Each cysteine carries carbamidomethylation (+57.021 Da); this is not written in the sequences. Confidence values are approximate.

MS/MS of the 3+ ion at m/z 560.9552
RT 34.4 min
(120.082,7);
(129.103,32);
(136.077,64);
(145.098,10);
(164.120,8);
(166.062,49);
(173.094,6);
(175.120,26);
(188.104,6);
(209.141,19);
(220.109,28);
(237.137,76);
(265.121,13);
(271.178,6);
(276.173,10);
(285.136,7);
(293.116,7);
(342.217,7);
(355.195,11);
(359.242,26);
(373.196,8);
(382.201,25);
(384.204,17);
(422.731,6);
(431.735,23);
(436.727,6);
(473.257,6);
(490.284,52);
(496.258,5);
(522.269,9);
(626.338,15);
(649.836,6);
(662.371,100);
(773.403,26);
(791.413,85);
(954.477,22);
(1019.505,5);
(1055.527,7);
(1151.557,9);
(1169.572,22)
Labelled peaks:
m/z 175.120: y1 +R
m/z 359.242: y3 +AI
m/z 490.284: y4 +M
m/z 662.371: y6 +TA
m/z 791.413: y7 +E
m/z 954.477: y8 +Y
m/z 1055.527: y9 +T
m/z 1169.572: y10 +N
m/z 237.137: b2 +VH
m/z 384.204: b3 +F
m/z 1019.505: b8
m/z 271.178: y2-NH3
m/z 342.217: y3-NH3
m/z 473.257: y4-NH3
m/z 773.403: y7-H2O
m/z 1151.557: y10-H2O
m/z 355.195: b6-H2O(2+)
m/z 436.727: b7-H2O(2+)
m/z 209.141: a2
m/z 145.098: TA-CO internal
m/z 173.094: TA internal
m/z 265.121: TY internal
m/z 276.173: FK internal
m/z 285.136: HF internal
m/z 293.116: YE internal
m/z 120.082: Imm-F
m/z 136.077: Imm-Y
Candidates, best first:
#1 VHFKNTYETAMAIR	0.99
Modifications: none
Chemical formula: C75H117N21O21S
Error: -0.9 ppm
Backbone bonds with an ion: 10 of 13
From protein: Large ribosomal subunit protein uL22 (LOC113503318, A0A7E5WJV7)
Location: 24-37
Taxon: Trichoplusia ni
Neutral mass: 1679.844 Da
Order not shown by the fragments: V1-H2, T9-A10, A12-I13

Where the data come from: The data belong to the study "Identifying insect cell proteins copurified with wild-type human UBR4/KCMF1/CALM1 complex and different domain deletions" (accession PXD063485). Source organism: Trichoplusia ni. Complexes overexpressed in High Five cells, purified by HisTrap and size-exclusion chromatography; in-solution urea denaturation, DTT/IAA, digestion with trypsin, LysC or AspN (semi-specific N-terminal search); Orbitrap Exploris 480. Sample details: strain: High Five cells; material: purified recombinant human UBR4/KCMF1/CALM1 complex with copurified insect proteins; extract: HisTrap affinity and size-exclusion purification. Digestion of the proteins employed trypsin. Recorded with HCD fragmentation (instrument: Orbitrap Exploris 480).